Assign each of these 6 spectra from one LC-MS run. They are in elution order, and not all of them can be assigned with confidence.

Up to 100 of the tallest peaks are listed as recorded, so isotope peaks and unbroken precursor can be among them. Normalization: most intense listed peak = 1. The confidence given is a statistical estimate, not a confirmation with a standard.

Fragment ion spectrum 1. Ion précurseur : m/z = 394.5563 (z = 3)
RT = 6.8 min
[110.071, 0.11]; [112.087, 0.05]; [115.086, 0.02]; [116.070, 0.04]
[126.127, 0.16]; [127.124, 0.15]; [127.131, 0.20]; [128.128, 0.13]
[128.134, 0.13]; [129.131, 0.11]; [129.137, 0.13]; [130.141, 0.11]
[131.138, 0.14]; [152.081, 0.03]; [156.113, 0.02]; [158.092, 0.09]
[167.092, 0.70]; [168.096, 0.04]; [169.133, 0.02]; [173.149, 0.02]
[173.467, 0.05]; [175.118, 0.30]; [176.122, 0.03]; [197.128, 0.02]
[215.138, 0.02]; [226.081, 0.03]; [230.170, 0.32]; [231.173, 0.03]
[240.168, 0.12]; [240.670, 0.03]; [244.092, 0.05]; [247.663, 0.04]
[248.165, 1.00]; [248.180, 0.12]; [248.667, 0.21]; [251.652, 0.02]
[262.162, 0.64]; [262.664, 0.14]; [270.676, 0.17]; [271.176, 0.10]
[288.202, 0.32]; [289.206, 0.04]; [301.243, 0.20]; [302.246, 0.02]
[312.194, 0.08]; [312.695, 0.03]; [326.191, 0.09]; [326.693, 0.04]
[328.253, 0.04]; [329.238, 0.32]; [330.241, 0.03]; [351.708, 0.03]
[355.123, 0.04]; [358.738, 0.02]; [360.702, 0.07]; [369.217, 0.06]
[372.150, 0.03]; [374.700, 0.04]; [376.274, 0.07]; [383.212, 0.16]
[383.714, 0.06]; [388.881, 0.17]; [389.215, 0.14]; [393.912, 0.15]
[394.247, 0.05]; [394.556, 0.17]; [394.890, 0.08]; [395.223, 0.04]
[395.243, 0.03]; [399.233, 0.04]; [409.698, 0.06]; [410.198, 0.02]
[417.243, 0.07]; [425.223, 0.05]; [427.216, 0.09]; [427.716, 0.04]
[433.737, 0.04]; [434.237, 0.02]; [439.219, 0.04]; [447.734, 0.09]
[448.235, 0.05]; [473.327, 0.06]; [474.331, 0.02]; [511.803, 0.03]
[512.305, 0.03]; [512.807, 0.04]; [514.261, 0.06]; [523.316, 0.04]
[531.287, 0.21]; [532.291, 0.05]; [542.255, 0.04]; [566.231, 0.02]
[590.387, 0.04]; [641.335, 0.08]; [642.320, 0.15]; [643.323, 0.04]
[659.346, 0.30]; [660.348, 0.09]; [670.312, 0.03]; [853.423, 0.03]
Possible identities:
- [+229.1629]-VH[+57.0215]QNEIR [90%]
Observed mass: 1180.647 Da
Ion assignments: 110.071 [Imm-H]; 112.087 [Imm-R-17]; 126.127 [tag reporter]; 127.124 [tag reporter]; 127.131 [tag reporter]; 128.128 [tag reporter]; 128.134 [tag reporter]; 129.131 [tag reporter]; 129.137 [tag reporter]; 130.141 [tag reporter]; 131.138 [tag reporter]; 158.092 [y1-17]; 175.118 [y1]; 176.122 [y1 M+1]; 226.081 [internal-NE-18]; 230.170 [tag ion]; 231.173 [tag ion M+1]; 244.092 [internal-NE]; 262.162 [b2^2]; 262.664 [b2^2 M+1]; 288.202 [y2]; 289.206 [y2 M+1]; 301.243 [a1]; 302.246 [a1 M+1]; 326.191 [b3^2]; 326.693 [b3^2 M+1]; 329.238 [b1]; 330.241 [b1 M+1]; 372.150 [internal-QNE]; 374.700 [b4-17^2]; 383.212 [b4^2]; 383.714 [b4^2 M+1]; 388.881 [prec-17^3]; 389.215 [prec-17^3 M+1]; 394.556 [prec^3]; 394.890 [prec^3 M+1]; 395.223 [prec^3 M+2]; 399.233 [y3-18]; 417.243 [y3]; 427.216 [y6^2]; 427.716 [y6^2 M+1]; 439.219 [b5-17^2]; 447.734 [b5^2]; 448.235 [b5^2 M+1]; 514.261 [y4-17]; 523.316 [b2]; 531.287 [y4]; 532.291 [y4 M+1]; 566.231 [internal-H[+57.0215]QNE]; 641.335 [y5-18]; 642.320 [y5-17]; 643.323 [y5-17 M+1]; 659.346 [y5]; 660.348 [y5 M+1]; 853.423 [y6]

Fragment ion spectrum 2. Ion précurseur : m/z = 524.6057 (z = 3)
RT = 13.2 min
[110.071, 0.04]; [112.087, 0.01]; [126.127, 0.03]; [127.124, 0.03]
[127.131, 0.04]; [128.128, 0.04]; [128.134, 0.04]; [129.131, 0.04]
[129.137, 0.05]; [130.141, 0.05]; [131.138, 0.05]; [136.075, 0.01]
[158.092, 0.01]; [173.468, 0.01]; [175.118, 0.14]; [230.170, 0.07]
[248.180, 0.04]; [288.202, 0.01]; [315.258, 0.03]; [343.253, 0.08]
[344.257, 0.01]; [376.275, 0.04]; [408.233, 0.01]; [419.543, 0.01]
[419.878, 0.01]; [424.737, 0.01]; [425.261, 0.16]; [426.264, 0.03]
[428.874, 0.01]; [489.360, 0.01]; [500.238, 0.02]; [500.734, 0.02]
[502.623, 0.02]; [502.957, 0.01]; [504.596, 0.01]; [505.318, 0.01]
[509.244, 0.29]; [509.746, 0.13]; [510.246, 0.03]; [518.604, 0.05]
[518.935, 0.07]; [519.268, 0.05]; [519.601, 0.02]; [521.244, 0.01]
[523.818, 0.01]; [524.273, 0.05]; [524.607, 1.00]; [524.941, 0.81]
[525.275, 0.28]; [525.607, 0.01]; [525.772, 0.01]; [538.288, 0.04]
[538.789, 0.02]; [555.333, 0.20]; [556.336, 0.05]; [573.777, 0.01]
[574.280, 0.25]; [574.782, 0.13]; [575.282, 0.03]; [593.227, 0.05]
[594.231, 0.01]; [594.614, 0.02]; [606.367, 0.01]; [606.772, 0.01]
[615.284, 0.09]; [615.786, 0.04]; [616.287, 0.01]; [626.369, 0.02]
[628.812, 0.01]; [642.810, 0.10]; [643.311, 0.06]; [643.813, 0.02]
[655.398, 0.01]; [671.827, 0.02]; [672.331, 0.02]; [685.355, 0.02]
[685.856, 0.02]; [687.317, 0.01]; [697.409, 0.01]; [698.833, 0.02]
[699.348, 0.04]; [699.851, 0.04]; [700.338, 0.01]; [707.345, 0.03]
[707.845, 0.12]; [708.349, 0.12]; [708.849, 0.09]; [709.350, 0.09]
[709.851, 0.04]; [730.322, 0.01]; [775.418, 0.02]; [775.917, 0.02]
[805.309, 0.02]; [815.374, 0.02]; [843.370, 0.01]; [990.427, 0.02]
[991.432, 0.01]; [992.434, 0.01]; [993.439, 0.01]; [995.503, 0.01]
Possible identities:
- [+229.1629]-LPDAAQGQDHLR plus a sodium ion in place of a proton (+21.982 Da), site not determined [90%]
Observed mass: 1570.795 Da
Ion assignments: 110.071 [Imm-H]; 112.087 [Imm-R-17]; 126.127 [tag reporter]; 127.124 [tag reporter]; 127.131 [tag reporter]; 128.128 [tag reporter]; 128.134 [tag reporter]; 129.131 [tag reporter]; 129.137 [tag reporter]; 130.141 [tag reporter]; 131.138 [tag reporter]; 158.092 [y1-17]; 175.118 [y1]; 230.170 [tag ion]; 288.202 [y2]; 315.258 [a1]; 343.253 [b1]; 344.257 [b1 M+1]; 408.233 [y3-17]; 425.261 [y3]; 426.264 [y3 M+1]; 500.238 [y9-18^2]; 500.734 [y9-17^2]; 509.244 [y9^2]; 509.746 [y9^2 M+1]; 510.246 [y9^2 M+2]; 518.604 [prec-18^3]; 518.935 [prec-17^3]; 519.268 [prec-17^3 M+1]; 519.601 [prec-17^3 M+2]; 524.607 [prec^3]; 524.941 [prec^3 M+1]; 525.275 [prec^3 M+2]; 525.607 [prec^3 M+3]; 555.333 [b3]; 556.336 [b3 M+1]; 606.772 [y11-17^2]; 615.284 [y11^2]; 615.786 [y11^2 M+1]; 616.287 [y11^2 M+2]; 626.369 [b4]; 642.810 [b10^2]; 643.311 [b10^2 M+1]; 643.813 [b10^2 M+2]; 697.409 [b5]; 699.348 [b11^2]; 699.851 [b11^2 M+1]; 730.322 [y6-17]

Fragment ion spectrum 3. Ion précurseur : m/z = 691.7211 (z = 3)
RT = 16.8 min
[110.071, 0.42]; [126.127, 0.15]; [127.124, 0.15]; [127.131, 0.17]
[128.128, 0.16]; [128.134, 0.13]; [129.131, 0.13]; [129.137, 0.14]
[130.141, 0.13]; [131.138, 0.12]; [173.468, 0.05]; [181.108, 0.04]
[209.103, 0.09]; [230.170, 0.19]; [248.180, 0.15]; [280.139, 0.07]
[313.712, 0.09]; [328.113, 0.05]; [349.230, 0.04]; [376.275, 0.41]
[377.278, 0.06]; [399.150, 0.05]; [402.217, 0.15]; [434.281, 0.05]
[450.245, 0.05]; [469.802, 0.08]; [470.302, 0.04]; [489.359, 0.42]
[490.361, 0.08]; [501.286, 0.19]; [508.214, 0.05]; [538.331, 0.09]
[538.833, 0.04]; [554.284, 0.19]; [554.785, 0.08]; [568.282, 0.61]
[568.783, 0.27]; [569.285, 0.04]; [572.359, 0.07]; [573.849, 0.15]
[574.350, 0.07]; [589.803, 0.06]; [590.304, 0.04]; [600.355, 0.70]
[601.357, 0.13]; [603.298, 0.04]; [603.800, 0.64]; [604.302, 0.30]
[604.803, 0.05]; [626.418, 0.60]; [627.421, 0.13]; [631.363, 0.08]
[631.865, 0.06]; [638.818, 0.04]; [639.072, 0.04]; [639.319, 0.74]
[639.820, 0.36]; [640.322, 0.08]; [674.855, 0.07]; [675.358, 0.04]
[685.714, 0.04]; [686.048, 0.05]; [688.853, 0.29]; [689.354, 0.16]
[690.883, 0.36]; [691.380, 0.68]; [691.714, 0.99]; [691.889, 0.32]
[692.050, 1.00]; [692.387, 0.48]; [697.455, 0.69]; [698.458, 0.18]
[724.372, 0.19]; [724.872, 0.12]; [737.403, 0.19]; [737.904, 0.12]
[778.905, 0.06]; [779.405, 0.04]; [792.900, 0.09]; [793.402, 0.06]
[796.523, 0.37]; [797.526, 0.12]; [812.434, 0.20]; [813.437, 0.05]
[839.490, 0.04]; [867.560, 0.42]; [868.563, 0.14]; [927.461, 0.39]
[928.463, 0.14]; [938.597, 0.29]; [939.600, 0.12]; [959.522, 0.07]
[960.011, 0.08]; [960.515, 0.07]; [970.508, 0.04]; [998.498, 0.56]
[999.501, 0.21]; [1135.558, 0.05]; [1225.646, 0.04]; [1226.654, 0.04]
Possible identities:
- [+229.1629]-GDVVPN[+0.9840]DAHAAVAHLK[+229.1629] [98%]
Observed mass: 2072.141 Da
Ion assignments: 110.071 [Imm-H]; 126.127 [tag reporter]; 127.124 [tag reporter]; 127.131 [tag reporter]; 128.128 [tag reporter]; 128.134 [tag reporter]; 129.131 [tag reporter]; 129.137 [tag reporter]; 130.141 [tag reporter]; 131.138 [tag reporter]; 181.108 [internal-AH-28]; 209.103 [internal-AH]; 230.170 [tag ion]; 280.139 [internal-AHA]; 313.712 [y3^2]; 328.113 [internal-PN[+0.9840]D]; 349.230 [y4^2]; 376.275 [y1]; 377.278 [y1 M+1]; 399.150 [internal-PN[+0.9840]DA]; 402.217 [b2]; 434.281 [y6^2]; 469.802 [y7^2]; 470.302 [y7^2 M+1]; 489.359 [y2]; 490.361 [y2 M+1]; 501.286 [b3]; 538.331 [y8^2]; 538.833 [y8^2 M+1]; 568.282 [b9^2]; 568.783 [b9^2 M+1]; 569.285 [b9^2 M+2]; 572.359 [a4]; 573.849 [y9^2]; 574.350 [y9^2 M+1]; 600.355 [b4]; 601.357 [b4 M+1]; 603.800 [b10^2]; 604.302 [b10^2 M+1]; 604.803 [b10^2 M+2]; 626.418 [y3]; 627.421 [y3 M+1]; 631.363 [y10^2]; 631.865 [y10^2 M+1]; 639.319 [b11^2]; 639.820 [b11^2 M+1]; 640.322 [b11^2 M+2]; 685.714 [prec-18^3]; 686.048 [prec-18^3 M+1]; 688.853 [b12^2]; 689.354 [b12^2 M+1]; 697.455 [y4]; 698.458 [y4 M+1]; 724.372 [b13^2]; 724.872 [b13^2 M+1]; 737.403 [y12^2]; 737.904 [y12^2 M+1]; 792.900 [b14^2]; 793.402 [b14^2 M+1]; 796.523 [y5]; 797.526 [y5 M+1]; 812.434 [b6]; 813.437 [b6 M+1]; 867.560 [y6]; 868.563 [y6 M+1]; 927.461 [b7]; 928.463 [b7 M+1]; 938.597 [y7]; 939.600 [y7 M+1]; 970.508 [a8]; 998.498 [b8]; 999.501 [b8 M+1]; 1135.558 [b9]

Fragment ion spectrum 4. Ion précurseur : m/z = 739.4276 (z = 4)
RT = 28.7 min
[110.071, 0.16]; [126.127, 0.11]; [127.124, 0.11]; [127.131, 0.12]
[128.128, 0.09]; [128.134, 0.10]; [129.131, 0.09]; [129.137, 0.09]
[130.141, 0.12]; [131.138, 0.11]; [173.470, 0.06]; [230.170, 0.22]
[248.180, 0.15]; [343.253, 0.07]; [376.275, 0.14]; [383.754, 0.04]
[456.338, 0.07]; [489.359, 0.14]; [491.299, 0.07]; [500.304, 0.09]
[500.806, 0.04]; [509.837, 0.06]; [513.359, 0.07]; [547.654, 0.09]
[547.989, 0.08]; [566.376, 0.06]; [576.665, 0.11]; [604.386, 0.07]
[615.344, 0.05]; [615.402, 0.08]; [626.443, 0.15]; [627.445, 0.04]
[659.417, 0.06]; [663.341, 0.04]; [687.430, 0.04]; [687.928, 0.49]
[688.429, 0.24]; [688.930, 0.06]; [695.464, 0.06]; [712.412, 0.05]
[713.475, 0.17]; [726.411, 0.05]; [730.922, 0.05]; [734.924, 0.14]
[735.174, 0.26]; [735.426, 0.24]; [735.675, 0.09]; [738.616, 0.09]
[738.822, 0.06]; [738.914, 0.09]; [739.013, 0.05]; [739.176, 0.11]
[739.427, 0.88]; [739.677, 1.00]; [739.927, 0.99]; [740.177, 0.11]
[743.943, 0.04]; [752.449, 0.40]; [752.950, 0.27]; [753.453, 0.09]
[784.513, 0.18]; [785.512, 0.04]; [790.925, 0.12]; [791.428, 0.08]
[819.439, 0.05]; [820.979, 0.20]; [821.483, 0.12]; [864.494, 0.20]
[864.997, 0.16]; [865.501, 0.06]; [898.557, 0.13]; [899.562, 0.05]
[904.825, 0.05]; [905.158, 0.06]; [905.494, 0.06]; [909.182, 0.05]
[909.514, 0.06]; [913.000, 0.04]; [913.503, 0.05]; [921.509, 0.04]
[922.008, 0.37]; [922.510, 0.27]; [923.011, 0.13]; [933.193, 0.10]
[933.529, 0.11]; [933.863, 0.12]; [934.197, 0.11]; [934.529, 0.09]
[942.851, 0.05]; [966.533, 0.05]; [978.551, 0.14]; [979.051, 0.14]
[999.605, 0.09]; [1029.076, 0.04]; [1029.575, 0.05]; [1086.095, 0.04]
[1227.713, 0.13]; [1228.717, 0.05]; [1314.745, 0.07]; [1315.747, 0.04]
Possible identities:
- [+229.1629]-LIGLSANTLDSHEGWIK[+229.1629]D[+57.0215]IK[+229.1629] [65%]
Observed mass: 2953.681 Da
Ion assignments: 110.071 [Imm-H]; 126.127 [tag reporter]; 127.124 [tag reporter]; 127.131 [tag reporter]; 128.128 [tag reporter]; 128.134 [tag reporter]; 129.131 [tag reporter]; 129.137 [tag reporter]; 130.141 [tag reporter]; 131.138 [tag reporter]; 230.170 [tag ion]; 343.253 [b1]; 376.275 [y1]; 456.338 [b2]; 489.359 [y2]; 509.837 [y4^2]; 513.359 [b3]; 547.654 [y9^3]; 547.989 [y9^3 M+1]; 566.376 [y5^2]; 576.665 [y10^3]; 626.443 [b4]; 627.445 [b4 M+1]; 659.417 [y6^2]; 687.928 [y7^2]; 688.429 [y7^2 M+1]; 688.930 [y7^2 M+2]; 695.464 [b5-18]; 713.475 [b5]; 726.411 [b12^2]; 734.924 [prec-18^4]; 735.174 [prec-17^4]; 735.426 [prec-17^4 M+1]; 735.675 [prec-17^4 M+2]; 739.427 [prec^4]; 739.677 [prec^4 M+1]; 739.927 [prec^4 M+2]; 740.177 [prec^4 M+3]; 743.943 [y8-17^2]; 752.449 [y8^2]; 752.950 [y8^2 M+1]; 753.453 [y8^2 M+2]; 784.513 [b6]; 785.512 [b6 M+1]; 790.925 [b13^2]; 791.428 [b13^2 M+1]; 819.439 [b14^2]; 820.979 [y9^2]; 821.483 [y9^2 M+1]; 864.494 [y10^2]; 864.997 [y10^2 M+1]; 865.501 [y10^2 M+2]; 898.557 [b7]; 899.562 [b7 M+1]; 913.000 [y11-18^2]; 913.503 [y11-18^2 M+1]; 922.008 [y11^2]; 922.510 [y11^2 M+1]; 923.011 [y11^2 M+2]; 978.551 [y12^2]; 979.051 [y12^2 M+1]; 999.605 [b8]; 1029.076 [y13^2]; 1029.575 [y13^2 M+1]; 1086.095 [y14^2]; 1227.713 [b10]; 1228.717 [b10 M+1]; 1314.745 [b11]; 1315.747 [b11 M+1]

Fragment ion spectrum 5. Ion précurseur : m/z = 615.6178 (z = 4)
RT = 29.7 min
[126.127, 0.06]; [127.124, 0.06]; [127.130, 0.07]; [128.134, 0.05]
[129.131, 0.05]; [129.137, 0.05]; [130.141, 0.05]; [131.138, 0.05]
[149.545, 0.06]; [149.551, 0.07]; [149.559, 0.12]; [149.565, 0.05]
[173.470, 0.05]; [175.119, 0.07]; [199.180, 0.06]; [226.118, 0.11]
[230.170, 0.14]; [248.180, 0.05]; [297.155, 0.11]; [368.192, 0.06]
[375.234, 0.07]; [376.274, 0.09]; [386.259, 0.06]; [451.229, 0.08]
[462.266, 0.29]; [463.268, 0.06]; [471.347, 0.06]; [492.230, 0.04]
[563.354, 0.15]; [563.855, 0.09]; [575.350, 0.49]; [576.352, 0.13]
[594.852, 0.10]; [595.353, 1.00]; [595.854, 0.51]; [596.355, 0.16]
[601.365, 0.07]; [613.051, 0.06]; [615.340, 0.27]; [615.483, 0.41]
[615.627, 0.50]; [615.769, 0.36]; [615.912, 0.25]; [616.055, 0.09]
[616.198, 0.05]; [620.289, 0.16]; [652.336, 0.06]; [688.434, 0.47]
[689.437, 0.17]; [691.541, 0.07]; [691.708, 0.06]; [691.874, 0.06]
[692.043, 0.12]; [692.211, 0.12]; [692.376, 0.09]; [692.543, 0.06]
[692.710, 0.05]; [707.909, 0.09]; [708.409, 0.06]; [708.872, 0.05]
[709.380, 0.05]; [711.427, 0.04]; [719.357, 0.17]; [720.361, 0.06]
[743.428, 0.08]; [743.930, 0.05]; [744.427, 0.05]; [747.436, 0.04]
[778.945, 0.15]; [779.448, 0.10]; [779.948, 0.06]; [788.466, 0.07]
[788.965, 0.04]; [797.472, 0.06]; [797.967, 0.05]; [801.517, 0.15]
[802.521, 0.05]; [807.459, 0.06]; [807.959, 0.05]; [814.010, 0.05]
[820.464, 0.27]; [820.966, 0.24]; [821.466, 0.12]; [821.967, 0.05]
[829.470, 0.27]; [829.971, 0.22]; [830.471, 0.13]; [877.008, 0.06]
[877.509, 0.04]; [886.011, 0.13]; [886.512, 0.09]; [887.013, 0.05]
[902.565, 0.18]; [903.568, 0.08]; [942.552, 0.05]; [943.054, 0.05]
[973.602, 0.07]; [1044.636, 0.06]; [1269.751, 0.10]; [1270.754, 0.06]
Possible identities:
- [+229.1629]-DM[+15.9949]AGVLK[+229.1629]PQAATILISSIR selected as M+1 [99%]
Observed mass: 2458.442 Da (M+1 peak)
Ion assignments: 126.127 [tag reporter]; 127.124 [tag reporter]; 127.130 [tag reporter]; 128.134 [tag reporter]; 129.131 [tag reporter]; 129.137 [tag reporter]; 130.141 [tag reporter]; 131.138 [tag reporter]; 175.119 [y1]; 226.118 [internal-PQ]; 230.170 [tag ion]; 297.155 [internal-PQA]; 368.192 [internal-PQAA]; 375.234 [y3]; 462.266 [y4]; 463.268 [y4 M+1]; 471.347 [internal-LK[+229.1629]]; 492.230 [b2]; 575.350 [y5]; 576.352 [y5 M+1]; 595.353 [b7^2]; 595.854 [b7^2 M+1]; 596.355 [b7^2 M+2]; 620.289 [b4]; 688.434 [y6]; 689.437 [y6 M+1]; 707.909 [b9^2]; 708.409 [b9^2 M+1]; 719.357 [b5]; 720.361 [b5 M+1]; 743.428 [b10^2]; 743.930 [b10^2 M+1]; 744.427 [b10^2 M+2]; 778.945 [b11^2]; 779.448 [b11^2 M+1]; 779.948 [b11^2 M+2]; 801.517 [y7]; 802.521 [y7 M+1]; 814.010 [y13^2]; 820.464 [b12-18^2]; 820.966 [b12-18^2 M+1]; 821.466 [b12-18^2 M+2]; 821.967 [b12-18^2 M+3]; 829.470 [b12^2]; 829.971 [b12^2 M+1]; 830.471 [b12^2 M+2]; 877.008 [b13-18^2]; 877.509 [b13-18^2 M+1]; 886.011 [b13^2]; 886.512 [b13^2 M+1]; 887.013 [b13^2 M+2]; 902.565 [y8]; 903.568 [y8 M+1]; 942.552 [b14^2]; 943.054 [b14^2 M+1]; 973.602 [y9]; 1044.636 [y10]; 1269.751 [y12]; 1270.754 [y12 M+1]

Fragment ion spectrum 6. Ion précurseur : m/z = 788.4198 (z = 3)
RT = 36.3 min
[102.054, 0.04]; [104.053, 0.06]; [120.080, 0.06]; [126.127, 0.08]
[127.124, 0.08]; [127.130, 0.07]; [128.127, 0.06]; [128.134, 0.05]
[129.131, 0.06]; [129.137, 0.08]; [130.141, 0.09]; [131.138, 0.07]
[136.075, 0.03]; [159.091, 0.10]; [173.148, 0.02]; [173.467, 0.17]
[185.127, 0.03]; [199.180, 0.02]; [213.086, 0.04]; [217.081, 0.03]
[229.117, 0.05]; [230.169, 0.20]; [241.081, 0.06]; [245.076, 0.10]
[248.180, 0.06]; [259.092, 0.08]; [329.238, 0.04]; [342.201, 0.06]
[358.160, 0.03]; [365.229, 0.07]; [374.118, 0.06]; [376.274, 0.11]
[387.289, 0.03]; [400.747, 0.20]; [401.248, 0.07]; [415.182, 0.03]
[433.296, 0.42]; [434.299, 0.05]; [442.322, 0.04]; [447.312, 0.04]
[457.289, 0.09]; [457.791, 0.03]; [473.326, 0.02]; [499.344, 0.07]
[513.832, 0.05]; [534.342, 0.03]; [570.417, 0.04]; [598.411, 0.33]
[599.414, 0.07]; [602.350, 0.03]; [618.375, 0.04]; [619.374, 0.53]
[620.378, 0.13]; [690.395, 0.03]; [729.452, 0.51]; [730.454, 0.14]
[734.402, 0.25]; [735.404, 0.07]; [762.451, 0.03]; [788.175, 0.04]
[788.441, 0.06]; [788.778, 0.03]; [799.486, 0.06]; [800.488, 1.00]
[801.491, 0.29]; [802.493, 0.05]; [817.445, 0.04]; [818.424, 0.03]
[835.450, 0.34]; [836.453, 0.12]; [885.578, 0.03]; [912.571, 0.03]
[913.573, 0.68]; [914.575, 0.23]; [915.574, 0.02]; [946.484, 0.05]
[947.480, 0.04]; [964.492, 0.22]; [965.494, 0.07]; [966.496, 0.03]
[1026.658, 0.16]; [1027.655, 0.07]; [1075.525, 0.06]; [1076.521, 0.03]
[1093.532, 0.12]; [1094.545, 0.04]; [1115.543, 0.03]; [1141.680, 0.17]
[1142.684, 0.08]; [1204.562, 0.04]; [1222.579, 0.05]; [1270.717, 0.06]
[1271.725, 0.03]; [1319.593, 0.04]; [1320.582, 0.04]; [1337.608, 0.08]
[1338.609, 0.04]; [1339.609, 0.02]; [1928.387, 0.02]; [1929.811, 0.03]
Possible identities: no peptide assigned
Observed mass: 2362.238 Da

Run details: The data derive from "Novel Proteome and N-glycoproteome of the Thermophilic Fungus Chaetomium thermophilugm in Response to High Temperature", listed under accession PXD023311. Organism(s): Thermochaetoides thermophila. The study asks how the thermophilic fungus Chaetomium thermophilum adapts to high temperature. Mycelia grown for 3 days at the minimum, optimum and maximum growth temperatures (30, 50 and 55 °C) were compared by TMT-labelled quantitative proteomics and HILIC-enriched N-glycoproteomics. Sample details: strain: CGMCC 3.17990; material: mycelium; medium: CCM medium; time: 3 days growth; temperature: 30, 50 and 55 °C mixed in one TMT set; fraction: 12. Enzymatic digestion was performed using trypsin. Note that the data were acquired on Q Exactive Plus with HCD fragmentation.